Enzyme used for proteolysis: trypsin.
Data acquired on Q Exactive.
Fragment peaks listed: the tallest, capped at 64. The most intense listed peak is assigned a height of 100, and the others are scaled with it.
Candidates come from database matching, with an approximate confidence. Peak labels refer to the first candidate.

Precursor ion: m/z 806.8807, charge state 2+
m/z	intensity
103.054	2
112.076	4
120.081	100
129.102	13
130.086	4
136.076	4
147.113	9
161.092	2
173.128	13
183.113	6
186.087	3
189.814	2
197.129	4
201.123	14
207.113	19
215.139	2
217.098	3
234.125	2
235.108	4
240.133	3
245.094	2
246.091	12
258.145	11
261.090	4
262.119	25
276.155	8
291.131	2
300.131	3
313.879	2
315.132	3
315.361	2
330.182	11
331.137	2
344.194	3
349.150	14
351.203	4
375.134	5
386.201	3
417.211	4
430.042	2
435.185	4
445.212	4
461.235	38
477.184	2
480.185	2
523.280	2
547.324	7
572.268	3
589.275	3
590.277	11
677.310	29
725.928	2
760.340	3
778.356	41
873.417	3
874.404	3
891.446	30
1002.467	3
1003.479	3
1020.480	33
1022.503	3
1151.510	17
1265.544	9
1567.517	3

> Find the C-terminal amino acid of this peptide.
Residue: lysine (K).

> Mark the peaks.
147.113: y(1) +K, 276.155: y(2) +E, 461.235: y(4) +GQ, 590.277: y(5) +E, 677.310: y(6) +S, 778.356: y(7) +T, 891.446: y(8) +L, 1020.480: y(9) +E, 201.123: b(2) +IS, 129.102: y(1)-H2O, 130.086: y(1)-NH3, 258.145: y(2)-H2O, 386.201: y(3)-H2O, 572.268: y(5)-H2O, 760.340: y(7)-H2O, 1002.467: y(9)-H2O, 183.113: b(2)-H2O, 330.182: b(3)-H2O, 445.212: b(4)-NH3, 173.128: a(2), 186.087: int(GQ), 197.129: int(LT-H2O), 207.113: int(SF-CO), 215.139: int(LT), 217.098: int(SF-H2O), 234.125: int(FN-CO), 235.108: int(SF), 246.091: int(NM), 261.090: int(ME), 262.119: int(FN), 315.132: int(EGQ), 331.137: int(SFN-H2O), 349.150: int(SFN), 375.134: int(NME), 120.081: F immonium

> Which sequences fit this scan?
ISFNMELTSEGQEK
Est. probability: 0.99